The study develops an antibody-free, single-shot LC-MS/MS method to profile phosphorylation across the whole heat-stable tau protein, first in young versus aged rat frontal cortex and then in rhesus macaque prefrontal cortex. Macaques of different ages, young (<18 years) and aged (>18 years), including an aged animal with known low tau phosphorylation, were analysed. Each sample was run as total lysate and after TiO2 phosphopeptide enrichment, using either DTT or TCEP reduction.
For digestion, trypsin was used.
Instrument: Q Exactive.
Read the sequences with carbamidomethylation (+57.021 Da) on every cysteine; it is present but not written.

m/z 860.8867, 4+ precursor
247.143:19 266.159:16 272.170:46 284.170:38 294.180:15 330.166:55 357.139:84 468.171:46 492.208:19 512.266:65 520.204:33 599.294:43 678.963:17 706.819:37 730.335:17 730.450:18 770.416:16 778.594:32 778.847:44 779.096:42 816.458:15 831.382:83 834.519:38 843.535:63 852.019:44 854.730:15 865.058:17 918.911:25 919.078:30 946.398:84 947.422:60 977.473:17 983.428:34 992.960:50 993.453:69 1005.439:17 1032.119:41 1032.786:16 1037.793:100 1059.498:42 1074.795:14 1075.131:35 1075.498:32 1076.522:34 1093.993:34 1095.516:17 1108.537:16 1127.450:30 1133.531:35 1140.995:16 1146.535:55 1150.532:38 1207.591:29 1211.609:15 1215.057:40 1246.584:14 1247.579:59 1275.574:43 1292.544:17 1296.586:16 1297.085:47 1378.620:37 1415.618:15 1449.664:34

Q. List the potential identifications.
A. SIEPGSDYYELSDTRESVHESIDTMSPMHK [confident]

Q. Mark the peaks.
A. y2-H2O = 266.159; y2 = 284.170; b3 = 330.166; internal PGSD = 357.139; y4 = 512.266; internal PGSDY = 520.204; y5 = 599.294; y12++ = 706.819; y6 = 730.335; y27++++ = 778.594; y27++++ iso1 = 778.847; y27++++ iso2 = 779.096; y7 = 831.382; y23+++ = 919.078; y8 = 946.398; y17++ = 992.960; y17++ iso1 = 993.453; y26+++ = 1005.439; y27+++ = 1037.793; y9 = 1059.498; y19++ = 1093.993; y10 = 1146.535; y20++ = 1150.532; y21++ = 1215.057; y11 = 1275.574; y22++ = 1296.586; y22++ iso1 = 1297.085